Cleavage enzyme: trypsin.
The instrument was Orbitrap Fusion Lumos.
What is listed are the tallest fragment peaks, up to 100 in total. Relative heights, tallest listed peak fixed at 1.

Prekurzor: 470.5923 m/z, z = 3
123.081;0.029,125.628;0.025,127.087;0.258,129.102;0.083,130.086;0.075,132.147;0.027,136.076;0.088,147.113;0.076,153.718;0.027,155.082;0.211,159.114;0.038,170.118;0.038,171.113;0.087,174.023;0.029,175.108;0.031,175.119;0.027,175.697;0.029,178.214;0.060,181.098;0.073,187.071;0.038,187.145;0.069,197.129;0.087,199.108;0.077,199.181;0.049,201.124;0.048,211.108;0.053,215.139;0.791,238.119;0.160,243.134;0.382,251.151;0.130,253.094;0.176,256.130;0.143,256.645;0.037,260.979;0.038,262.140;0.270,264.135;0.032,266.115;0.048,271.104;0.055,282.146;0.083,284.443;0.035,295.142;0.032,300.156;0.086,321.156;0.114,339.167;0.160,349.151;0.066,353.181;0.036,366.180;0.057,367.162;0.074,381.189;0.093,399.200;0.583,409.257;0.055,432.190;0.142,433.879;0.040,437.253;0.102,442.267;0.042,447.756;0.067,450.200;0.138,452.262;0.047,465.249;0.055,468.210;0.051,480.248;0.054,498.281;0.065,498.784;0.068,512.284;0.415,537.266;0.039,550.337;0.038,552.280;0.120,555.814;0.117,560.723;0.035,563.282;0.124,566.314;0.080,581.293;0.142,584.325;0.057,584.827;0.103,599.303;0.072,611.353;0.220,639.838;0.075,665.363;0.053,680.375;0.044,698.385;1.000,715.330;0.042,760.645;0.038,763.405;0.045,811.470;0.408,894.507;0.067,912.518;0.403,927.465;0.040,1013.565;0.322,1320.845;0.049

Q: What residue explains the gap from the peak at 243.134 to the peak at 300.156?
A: A residue mass of 57.021, that of glycine (G), matches the observed gap of 57.022.

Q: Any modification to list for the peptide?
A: Nope.

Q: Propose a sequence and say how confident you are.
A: LEGPTTLSVLHDK, probability 0.99

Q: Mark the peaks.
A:
- internal GP-CO, 127.087
- y1-H2O, 129.102
- y1-NH3, 130.086
- y1, 147.113
- internal GP, 155.082
- internal PT-CO, 171.113
- internal PT-H2O, 181.098
- internal EG, 187.071
- internal PT, 199.108
- internal LS, 201.124
- a2, 215.139
- internal GPT-H2O, 238.119
- b2, 243.134
- internal LH, 251.151
- internal HD, 253.094
- internal GPT, 256.130
- y4++, 256.645
- y2, 262.140
- b3-H2O, 282.146
- b3, 300.156
- internal LHD, 366.180
- y3-H2O, 381.189
- y3, 399.200
- internal SVLH, 437.253
- y8-H2O++, 447.756
- internal VLHD, 465.249
- b5-H2O, 480.248
- y9-H2O++, 498.281
- y9-H2O++ iso1, 498.784
- y4, 512.284
- y10++, 555.814
- b6-H2O, 581.293
- y11++, 584.325
- b6, 599.303
- y5, 611.353
- y12-H2O++, 639.838
- y6-H2O, 680.375
- y6, 698.385
- y7, 811.470
- y8-H2O, 894.507
- y8, 912.518
- y9, 1013.565

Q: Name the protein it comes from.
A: Polyadenylate-binding protein-interacting protein 1, putative (PBANKA_0939600, A0A509AJ49), residues 2788 to 2800.

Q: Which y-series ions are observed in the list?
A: y1, y2, y3, y4, y5, y6, y7, y8, y9, y10 and y11.

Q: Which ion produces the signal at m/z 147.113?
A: Ion: y1. m/z: 147.113. Corresponds to the last residue (K), charge 1+.

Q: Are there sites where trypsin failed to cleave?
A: None present.